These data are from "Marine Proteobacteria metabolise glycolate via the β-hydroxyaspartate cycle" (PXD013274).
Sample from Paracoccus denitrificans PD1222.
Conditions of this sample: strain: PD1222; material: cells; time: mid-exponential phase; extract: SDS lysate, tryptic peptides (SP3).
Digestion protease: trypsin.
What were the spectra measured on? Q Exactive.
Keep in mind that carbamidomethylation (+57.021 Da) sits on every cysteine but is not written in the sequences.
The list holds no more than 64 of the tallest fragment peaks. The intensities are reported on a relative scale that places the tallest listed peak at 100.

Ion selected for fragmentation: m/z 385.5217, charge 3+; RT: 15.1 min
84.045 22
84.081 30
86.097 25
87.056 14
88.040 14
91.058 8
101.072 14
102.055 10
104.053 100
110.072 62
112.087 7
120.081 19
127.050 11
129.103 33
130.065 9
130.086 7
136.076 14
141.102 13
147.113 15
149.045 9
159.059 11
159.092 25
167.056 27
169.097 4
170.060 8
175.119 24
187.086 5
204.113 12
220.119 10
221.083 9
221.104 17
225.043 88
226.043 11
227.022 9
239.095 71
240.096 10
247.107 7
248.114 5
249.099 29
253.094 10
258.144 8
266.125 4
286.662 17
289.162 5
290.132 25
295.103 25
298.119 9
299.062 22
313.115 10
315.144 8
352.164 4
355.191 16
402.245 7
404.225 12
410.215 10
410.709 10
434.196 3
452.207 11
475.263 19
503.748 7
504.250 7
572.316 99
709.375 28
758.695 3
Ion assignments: 175.119 -> y1 +R, 404.225 -> y3 +TQ, 475.263 -> y4 +A, 572.316 -> y5 +P, 286.662 -> y5^2, 709.375 -> y6 +H, 355.191 -> y6^2, 410.215 -> y7-18^2, 410.709 -> y7-17^2, 503.748 -> y8-17^2, 290.132 -> a2, 452.207 -> WQH internal, 84.045 -> Q-17 immonium, 101.072 -> Q immonium, 104.053 -> M immonium, 110.072 -> H immonium, 112.087 -> R-17 immonium, 159.092 -> W immonium, 504.250 -> y8-17^2+i
Top hit: MWQHPATQR (confidence 0.99)
Monoisotopic mass: 1153.5451 Da; Mass error: -1.6 ppm; Intensity explained: 43%; Bond coverage: 5 of 8; Measured neutral mass: 1153.543 Da; Residues the ladder does not order: M1-Q3, T7-Q8